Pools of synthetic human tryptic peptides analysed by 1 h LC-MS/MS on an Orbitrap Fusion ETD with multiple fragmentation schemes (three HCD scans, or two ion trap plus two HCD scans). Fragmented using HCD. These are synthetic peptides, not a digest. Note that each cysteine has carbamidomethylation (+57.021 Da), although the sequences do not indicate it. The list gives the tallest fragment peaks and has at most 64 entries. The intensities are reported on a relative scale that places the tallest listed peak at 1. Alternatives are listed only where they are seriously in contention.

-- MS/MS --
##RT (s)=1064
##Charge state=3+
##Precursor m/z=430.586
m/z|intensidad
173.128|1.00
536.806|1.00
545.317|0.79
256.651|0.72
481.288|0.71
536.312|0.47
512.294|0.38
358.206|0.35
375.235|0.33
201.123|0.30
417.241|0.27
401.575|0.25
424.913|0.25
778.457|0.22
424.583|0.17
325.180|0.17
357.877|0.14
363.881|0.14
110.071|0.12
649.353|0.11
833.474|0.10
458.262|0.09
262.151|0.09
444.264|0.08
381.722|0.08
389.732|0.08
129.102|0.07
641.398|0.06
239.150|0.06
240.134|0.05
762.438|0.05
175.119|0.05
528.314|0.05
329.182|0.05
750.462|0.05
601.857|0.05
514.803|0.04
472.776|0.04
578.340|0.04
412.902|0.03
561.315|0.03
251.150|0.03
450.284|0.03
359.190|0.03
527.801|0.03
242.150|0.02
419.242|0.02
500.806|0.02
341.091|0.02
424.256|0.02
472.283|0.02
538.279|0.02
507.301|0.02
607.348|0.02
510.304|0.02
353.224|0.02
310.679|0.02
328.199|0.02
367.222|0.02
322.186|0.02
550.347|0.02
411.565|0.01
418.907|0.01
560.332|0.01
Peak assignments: {"175.119": "y1+", "262.151": "y2+", "375.235": "y3+", "512.294": "y4+", "256.651": "y4++", "649.353": "y5+", "325.180": "y5++", "762.438": "y6+", "381.722": "y6++", "833.474": "y7+", "417.241": "y7++", "481.288": "y8++", "545.317": "y9++", "363.881": "y9+++", "601.857": "y10++", "401.575": "y10+++", "201.123": "b2+", "329.182": "b3+", "528.314": "b5+", "641.398": "b6+", "778.457": "b7+", "389.732": "b7++", "458.262": "b8++", "514.803": "b9++", "358.206": "y3-NH3+", "472.283": "y8-H2O++", "472.776": "y8-NH3++", "536.312": "y9-H2O++", "536.806": "y9-NH3++", "510.304": "b5-H2O+", "173.128": "a2+", "750.462": "a7+", "424.583": "precursor-H2O+++", "424.913": "precursor-NH3+++", "242.150": "int. LQ", "251.150": "int. LH", "322.186": "int. ALH", "328.199": "int. QKA", "450.284": "int. KALH", "110.071": "immonium H"}
Possible sequences: {"SLQKALHHLSR": "99%"}
PTMs: none
Elemental formula: C56H96N20O15
Theoretical neutral mass: 1288.7364 Da
Matched intensity: 92%
Cleavages seen: 10 of 10
Stretches of unproven order: none